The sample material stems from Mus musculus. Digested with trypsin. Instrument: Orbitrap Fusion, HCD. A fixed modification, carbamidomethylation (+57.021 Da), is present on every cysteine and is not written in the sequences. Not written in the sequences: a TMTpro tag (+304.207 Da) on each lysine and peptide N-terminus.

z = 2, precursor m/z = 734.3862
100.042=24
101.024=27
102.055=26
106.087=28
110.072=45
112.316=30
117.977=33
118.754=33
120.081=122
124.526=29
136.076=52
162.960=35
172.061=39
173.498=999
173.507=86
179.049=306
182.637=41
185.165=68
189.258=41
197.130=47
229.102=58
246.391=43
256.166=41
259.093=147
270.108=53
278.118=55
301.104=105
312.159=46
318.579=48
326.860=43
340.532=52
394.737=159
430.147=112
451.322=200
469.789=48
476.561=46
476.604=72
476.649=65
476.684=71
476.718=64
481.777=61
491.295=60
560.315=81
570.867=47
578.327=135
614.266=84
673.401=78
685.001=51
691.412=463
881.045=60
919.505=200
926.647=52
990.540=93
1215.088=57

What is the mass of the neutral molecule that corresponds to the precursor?
Mass (neutral) 1466.758 Da, computed as (m/z − 1.00728) × 2.

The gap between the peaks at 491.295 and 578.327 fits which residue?
The two peaks differ by 87.032; this matches serine (S), residue mass 87.032.

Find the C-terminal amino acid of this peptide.
Cysteine, symbol C.

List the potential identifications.
WSLPMALSVC
Match confidence: near certain
Alternative assignments: -

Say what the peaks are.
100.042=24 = none
101.024=27 = none
102.055=26 = none
106.087=28 = none
110.072=45 = none
112.316=30 = none
117.977=33 = none
118.754=33 = none
120.081=122 = none
124.526=29 = none
136.076=52 = none
162.960=35 = none
172.061=39 = none
173.498=999 = none
173.507=86 = none
179.049=306 = y1
182.637=41 = none
185.165=68 = none
189.258=41 = none
197.130=47 = none
229.102=58 = none
246.391=43 = none
256.166=41 = none
259.093=147 = none
270.108=53 = none
278.118=55 = y2
301.104=105 = none
312.159=46 = none
318.579=48 = none
326.860=43 = none
340.532=52 = none
394.737=159 = none
430.147=112 = none
451.322=200 = none
469.789=48 = none
476.561=46 = none
476.604=72 = none
476.649=65 = none
476.684=71 = none
476.718=64 = none
481.777=61 = none
491.295=60 = b1
560.315=81 = b2-H2O
570.867=47 = none
578.327=135 = b2
614.266=84 = none
673.401=78 = b3-H2O
685.001=51 = none
691.412=463 = b3
881.045=60 = none
919.505=200 = b5
926.647=52 = none
990.540=93 = b6
1215.088=57 = none

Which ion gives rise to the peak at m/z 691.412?
The ion b3 accounts for m/z 691.412: the first 3 residues (WSL), charge 1+.

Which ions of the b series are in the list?
b1, b2, b3, b5 and b6.

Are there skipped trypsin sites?
Zero missed sites.

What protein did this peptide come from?
Succinate dehydrogenase cytochrome b560 subunit, mitochondrial (Sdhc, Q9CZB0), residues 61 to 70.